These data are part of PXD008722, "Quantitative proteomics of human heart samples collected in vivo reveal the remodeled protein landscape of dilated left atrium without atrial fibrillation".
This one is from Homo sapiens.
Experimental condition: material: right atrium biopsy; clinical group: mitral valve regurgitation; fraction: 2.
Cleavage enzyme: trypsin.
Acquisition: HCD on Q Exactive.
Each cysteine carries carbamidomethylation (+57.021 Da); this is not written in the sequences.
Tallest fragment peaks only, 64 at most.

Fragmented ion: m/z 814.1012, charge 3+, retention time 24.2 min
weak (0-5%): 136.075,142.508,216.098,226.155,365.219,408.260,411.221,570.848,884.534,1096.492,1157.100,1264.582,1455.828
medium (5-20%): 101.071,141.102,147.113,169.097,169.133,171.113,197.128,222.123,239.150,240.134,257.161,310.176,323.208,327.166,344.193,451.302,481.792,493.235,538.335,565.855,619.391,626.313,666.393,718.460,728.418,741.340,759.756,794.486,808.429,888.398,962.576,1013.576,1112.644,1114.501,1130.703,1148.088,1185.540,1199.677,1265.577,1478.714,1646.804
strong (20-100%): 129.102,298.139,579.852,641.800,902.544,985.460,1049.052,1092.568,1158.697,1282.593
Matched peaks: y1 147.113 | y2 310.176 | y3 411.221 | y5 626.313 | y6 741.340 | y8 985.460 | y8²⁺ 493.235 | y9 1114.501 | y10 1185.540 | y11 1282.593 | y11²⁺ 641.800 | y13 1478.714 | y15 1646.804 | y19²⁺ 1049.052 | y20²⁺ 1092.568 | b2 257.161 | b3 344.193 | b6 666.393 | b7 794.486 | b9 962.576 | b9²⁺ 481.792 | b11 1158.697 | b11²⁺ 579.852 | b14 1455.828 | b14²⁺ 728.418 | y1-H2O 129.102 | y9-H2O 1096.492 | y11-H2O 1264.582 | y11-NH3 1265.577 | y21-NH3²⁺ 1148.088 | b2-H2O 239.150 | b2-NH3 240.134 | b3-NH3 327.166 | b11-H2O²⁺ 570.848 | a11 1130.703 | precursor-NH3³⁺ 808.429 | int PA-CO 141.102 | int PA 169.097 | int PV-CO 169.133 | int PV 197.128 | int QS 216.098 | int PK 226.155 | int PAE 298.139 | int PPK 323.208 | int PAPV 365.219 | int PPKK 451.302 | int PPKKPA 619.391 | Q immonium 101.071 | Y immonium 136.075
Call: KQSPPKKPAPVPAEPFDNTTYK
Match probability: 0.99
Error: +0.8 ppm
Cleavages seen: 14 of 21
From protein: NADH dehydrogenase [ubiquinone] flavoprotein 3, mitochondrial (NDUFV3, P56181)
Position in protein: 51-72
Organism: Homo sapiens